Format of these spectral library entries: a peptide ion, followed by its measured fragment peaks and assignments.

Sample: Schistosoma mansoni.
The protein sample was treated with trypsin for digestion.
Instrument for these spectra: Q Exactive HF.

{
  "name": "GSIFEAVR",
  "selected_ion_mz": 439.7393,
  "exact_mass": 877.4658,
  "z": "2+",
  "msms": [[69.070,3],[72.081,5,"imm(V)"],[74.061,1],[80.348,2],[80.351,5],[84.045,1,"imm(E-H2O)"],[84.081,2],[86.051,1],[86.097,100,"imm(L/I)"],[99.055,3],[102.055,1,"imm(E)"],[120.081,18,"imm(F)"],[129.102,3],[136.075,5],[139.123,7],[143.118,2],[145.060,3,"b2+"],[159.091,2],[173.128,4],[175.119,13,"y1+"],[212.139,4],[233.124,4],[233.164,5,"internal IF-CO"],[240.134,8,"b3-H2O+"],[249.123,2,"internal FE-CO"],[249.159,4],[257.159,1,"y2-NH3+"],[258.144,3,"b3+"],[261.159,3,"internal IF"],[274.187,1,"y2+"],[277.118,3,"internal FE"],[315.176,4],[328.197,3,"y3-NH3+"],[345.224,14,"y3+"],[348.154,5,"internal FEA"],[394.732,2],[419.238,2],[456.257,3,"y4-H2O+"],[474.266,38,"y4+"],[506.272,1],[603.324,7,"y5-H2O+"],[604.307,2,"y5-NH3+"],[621.334,88,"y5+"],[639.028,1],[734.418,6,"y6+"]]
}
Est. probability: 99%